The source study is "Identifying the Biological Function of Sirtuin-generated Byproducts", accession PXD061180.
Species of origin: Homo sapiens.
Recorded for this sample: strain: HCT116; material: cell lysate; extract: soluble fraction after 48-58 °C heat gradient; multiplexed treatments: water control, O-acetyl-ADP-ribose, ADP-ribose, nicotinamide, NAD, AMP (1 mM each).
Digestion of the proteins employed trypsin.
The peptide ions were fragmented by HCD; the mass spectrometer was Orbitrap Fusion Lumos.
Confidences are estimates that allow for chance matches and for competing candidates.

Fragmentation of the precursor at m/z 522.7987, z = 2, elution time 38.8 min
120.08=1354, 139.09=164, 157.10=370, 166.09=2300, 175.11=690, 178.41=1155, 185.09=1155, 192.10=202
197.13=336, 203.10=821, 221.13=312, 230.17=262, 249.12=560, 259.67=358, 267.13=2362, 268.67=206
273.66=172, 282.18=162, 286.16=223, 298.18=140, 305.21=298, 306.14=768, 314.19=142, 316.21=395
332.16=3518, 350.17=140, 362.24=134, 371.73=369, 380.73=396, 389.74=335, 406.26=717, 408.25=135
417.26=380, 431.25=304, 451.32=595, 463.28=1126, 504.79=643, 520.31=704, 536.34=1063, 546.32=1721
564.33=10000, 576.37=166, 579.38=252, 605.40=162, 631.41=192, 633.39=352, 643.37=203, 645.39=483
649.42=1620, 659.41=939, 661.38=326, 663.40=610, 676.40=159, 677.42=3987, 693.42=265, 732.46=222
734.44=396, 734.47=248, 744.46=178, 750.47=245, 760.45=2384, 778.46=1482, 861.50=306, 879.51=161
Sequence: [+304.2071]-TGTITTF [0.99]
PTMs: a TMTpro tag on the N-terminus
Formula: C41[13C]7H78N8[15N]2O15
Precursor mass error: +0.5 ppm
Matched intensity: 67%
Bonds covered: 6 of 6
Protein match: Elongation factor 2 (EEF2, P13639)
Residues whose order the peaks leave open: none
Explained peaks:
120.08 imm F
166.09 y1
175.11 int(TT-CO)
185.09 int(TT-H2O)
203.10 int(TT)
249.12 y2-H2O
267.13 y2
305.21 tag ion
350.17 y3-H2O
406.26 b1
463.28 b2
536.34 a3
546.32 b3-H2O
564.33 b3
649.42 a4
659.41 b4-H2O
677.42 b4
750.47 a5
760.45 b5-H2O
778.46 b5
861.50 b6-H2O
879.51 b6